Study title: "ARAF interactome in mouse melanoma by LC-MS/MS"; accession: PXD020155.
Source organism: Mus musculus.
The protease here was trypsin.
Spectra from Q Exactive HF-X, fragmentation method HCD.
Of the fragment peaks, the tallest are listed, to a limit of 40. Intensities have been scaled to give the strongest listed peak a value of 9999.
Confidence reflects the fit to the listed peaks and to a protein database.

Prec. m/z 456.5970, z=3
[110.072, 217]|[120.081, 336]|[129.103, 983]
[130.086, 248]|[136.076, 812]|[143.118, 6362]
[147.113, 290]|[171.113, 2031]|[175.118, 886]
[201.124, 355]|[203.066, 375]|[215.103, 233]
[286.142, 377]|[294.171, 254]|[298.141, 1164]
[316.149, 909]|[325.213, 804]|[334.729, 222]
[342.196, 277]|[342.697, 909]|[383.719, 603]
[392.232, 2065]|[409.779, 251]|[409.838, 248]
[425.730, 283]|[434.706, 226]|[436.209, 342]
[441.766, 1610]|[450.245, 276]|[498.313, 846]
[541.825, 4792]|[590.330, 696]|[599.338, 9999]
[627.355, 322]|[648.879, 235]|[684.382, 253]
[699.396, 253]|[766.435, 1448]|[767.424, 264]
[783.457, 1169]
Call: AVDSLVPIGRGQR
Match probability: 0.99
Competing matches: none
Mods: none
Molecular formula: C58H102N20O18
Cleavages seen: 6 of 12
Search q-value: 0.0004
Measured neutral mass: 1366.769 Da
Marked peaks: a2 at 143.118 | b2 at 171.113 | y1 at 175.118 | int(SL) at 201.124 | int(DS) at 203.066 | int(VD) at 215.103 | b3 at 286.142 | int(DSL-H2O) at 298.141 | int(DSL) at 316.149 | y7-NH3++ at 383.719 | y7++ at 392.232 | y8++ at 441.766 | y9++ at 498.313 | y10++ at 541.825 | y11-H2O++ at 590.330 | y11++ at 599.338 | y7-NH3 at 766.435 | y7 at 783.457